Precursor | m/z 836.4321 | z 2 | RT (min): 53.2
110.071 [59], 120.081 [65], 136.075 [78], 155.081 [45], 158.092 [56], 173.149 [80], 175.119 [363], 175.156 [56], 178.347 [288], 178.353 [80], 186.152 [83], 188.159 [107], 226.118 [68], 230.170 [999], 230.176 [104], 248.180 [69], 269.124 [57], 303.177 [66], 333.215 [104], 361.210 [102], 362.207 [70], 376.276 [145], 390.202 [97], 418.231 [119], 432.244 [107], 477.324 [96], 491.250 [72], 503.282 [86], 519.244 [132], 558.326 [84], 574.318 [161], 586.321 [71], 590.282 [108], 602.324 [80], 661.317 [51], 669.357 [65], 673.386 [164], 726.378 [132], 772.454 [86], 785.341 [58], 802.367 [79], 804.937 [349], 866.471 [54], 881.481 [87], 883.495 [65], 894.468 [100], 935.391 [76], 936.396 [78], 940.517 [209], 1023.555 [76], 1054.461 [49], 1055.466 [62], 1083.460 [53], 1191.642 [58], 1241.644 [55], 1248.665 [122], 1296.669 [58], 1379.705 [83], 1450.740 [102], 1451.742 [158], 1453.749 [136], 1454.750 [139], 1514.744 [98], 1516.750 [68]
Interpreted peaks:
y1 +K(tmt) 376.276
y2 +T 477.324
b1 +(tmt)-C(cam) 390.202
b2 +E 519.244
b3 +A 590.282
b4 +A 661.317
b7 +C(cam)GG 935.391
a1 362.207
a2 491.250
F immonium 120.081
whole tag 230.170
b7 13C 936.396
Peptide call: (tmt)-C(cam)EAAC(cam)GGFLTK(tmt)
Est. probability: 0.90
Chemical formula: C66[13C]8H120N16[15N]2O21S2
Calculated mass: 1670.8526 Da
Precursor error: -1.8 ppm
Explained intensity: 27%
Bond coverage: 7 of 10
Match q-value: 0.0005
Measured neutral mass: 1670.850 Da
Likely co-fragmented peptide: (tmt)-MGPAM(ox)GPALGAGIER [z=2] - y1 175.119, b2 418.231, b4 586.321, y6 602.324, y9 883.495, y10 940.517

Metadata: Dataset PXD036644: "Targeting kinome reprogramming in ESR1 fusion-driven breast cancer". The study covers Homo sapiens and Mus musculus. Sample details: material: patient-derived xenograft tumor; clinical group: ER-positive breast cancer; fraction: 05. Peptides were generated by digestion with trypsin. Setup: LTQ Orbitrap, HCD.